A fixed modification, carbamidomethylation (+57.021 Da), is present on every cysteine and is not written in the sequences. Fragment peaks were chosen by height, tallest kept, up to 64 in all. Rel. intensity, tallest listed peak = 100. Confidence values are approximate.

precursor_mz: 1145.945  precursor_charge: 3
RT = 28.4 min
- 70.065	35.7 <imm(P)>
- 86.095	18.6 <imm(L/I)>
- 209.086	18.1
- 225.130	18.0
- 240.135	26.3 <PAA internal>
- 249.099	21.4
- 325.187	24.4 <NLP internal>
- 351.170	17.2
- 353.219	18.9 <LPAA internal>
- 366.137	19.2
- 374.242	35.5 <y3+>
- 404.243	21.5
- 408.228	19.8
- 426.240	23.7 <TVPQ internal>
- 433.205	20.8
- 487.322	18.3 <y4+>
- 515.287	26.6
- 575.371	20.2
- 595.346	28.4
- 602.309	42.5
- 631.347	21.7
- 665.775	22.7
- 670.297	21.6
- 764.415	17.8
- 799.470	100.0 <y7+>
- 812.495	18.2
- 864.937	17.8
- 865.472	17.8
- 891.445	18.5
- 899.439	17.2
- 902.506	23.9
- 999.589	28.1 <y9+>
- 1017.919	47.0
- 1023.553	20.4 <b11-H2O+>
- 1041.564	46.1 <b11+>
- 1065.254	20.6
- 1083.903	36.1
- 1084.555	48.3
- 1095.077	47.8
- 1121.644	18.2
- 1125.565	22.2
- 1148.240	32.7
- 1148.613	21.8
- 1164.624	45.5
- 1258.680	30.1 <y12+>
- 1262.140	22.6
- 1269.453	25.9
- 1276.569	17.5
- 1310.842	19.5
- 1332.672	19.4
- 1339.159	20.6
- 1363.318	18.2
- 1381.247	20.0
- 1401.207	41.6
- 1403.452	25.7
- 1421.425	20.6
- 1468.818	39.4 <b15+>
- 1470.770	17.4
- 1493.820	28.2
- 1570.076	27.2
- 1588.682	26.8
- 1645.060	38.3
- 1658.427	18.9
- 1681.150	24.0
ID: EATTLANGVLASLNLPAAIEDISGDTVPQSILNK
Assignment confidence: about even
Measured neutral mass: 3434.813 Da

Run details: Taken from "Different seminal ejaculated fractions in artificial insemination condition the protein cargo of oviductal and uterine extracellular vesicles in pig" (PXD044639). Origin (species): Sus scrofa domesticus. Experimental condition: strain: Large White x Landrace crossbred sows; time: day 6 after onset of estrus or insemination; method: Agilent 6550 Q-TOF, reversed-phase C18, positive ESI, auto MS/MS. Digest: trypsin. Spectra were acquired by CID fragmentation.